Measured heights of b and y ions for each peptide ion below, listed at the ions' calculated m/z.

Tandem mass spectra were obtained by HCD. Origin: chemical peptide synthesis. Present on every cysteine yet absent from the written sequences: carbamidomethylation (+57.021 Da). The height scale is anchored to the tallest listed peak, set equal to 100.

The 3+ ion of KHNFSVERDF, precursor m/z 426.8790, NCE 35
```text
133.58 [1] [b2(2+)]
166.09 [4] [y1]
190.61 [3] [b3(2+)]
264.14 [3] [b4(2+)]
266.16 [9] [b2]
281.11 [5] [y2]
307.66 [5] [b5(2+)]
333.17 [2] [y5(2+)]
380.20 [13] [b3]
437.21 [24] [y3]
527.27 [3] [b4]
557.28 [1] [b9(2+)]
566.26 [100] [y4]
614.30 [7] [b5]
665.33 [58] [y5]
713.37 [1] [b6]
752.36 [31] [y6]
899.43 [2] [y7]
1013.47 [1] [y8]
```

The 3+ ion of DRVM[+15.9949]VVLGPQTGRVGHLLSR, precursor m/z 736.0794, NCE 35
```text
175.12 [100] [y1]
262.15 [11] [y2]
272.14 [24] [b2]
309.16 [3] [b5(2+)]
313.19 [4] [y5(2+)]
341.70 [2] [y6(2+)]
358.69 [4] [b6(2+)]
371.20 [6] [b3]
375.24 [7] [y3]
391.24 [3] [y7(2+)]
488.32 [7] [y4]
497.80 [8] [y9(2+)]
518.24 [3] [b4]
548.32 [6] [y10(2+)]
612.35 [3] [y11(2+)]
617.31 [10] [b5]
625.38 [10] [y5]
660.88 [15] [y12(2+)]
682.40 [24] [y6]
689.39 [55] [y13(2+)]
713.39 [7] [b13(2+)]
745.93 [40] [y14(2+)]
781.47 [25] [y7]
791.43 [8] [b15(2+)]
795.47 [37] [y15(2+)]
829.46 [16] [b7]
845.00 [26] [y16(2+)]
859.96 [14] [b16(2+)]
916.50 [3] [b17(2+)]
918.52 [7] [y17(2+)]
968.05 [5] [y18(2+)]
994.59 [4] [y9]
1016.56 [5] [b19(2+)]
```

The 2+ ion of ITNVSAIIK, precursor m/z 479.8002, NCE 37
```text
147.11 [58] [y1]
215.14 [47] [b2]
260.20 [89] [y2]
329.18 [11] [b3]
373.28 [47] [y3]
444.32 [36] [y4]
531.35 [100] [y5]
586.32 [26] [b6]
630.42 [48] [y6]
699.40 [4] [b7]
744.46 [92] [y7]
845.51 [78] [y8]
```

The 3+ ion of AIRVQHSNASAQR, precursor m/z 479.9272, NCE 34
```text
175.12 [49] [y1]
341.23 [10] [b3]
353.21 [57] [b6(2+)]
374.21 [41] [y3]
396.73 [48] [b7(2+)]
453.75 [17] [b8(2+)]
461.25 [56] [y4]
489.27 [14] [b9(2+)]
532.28 [100] [y5]
568.36 [79] [b5]
646.33 [58] [y6]
705.42 [15] [b6]
733.36 [53] [y7]
```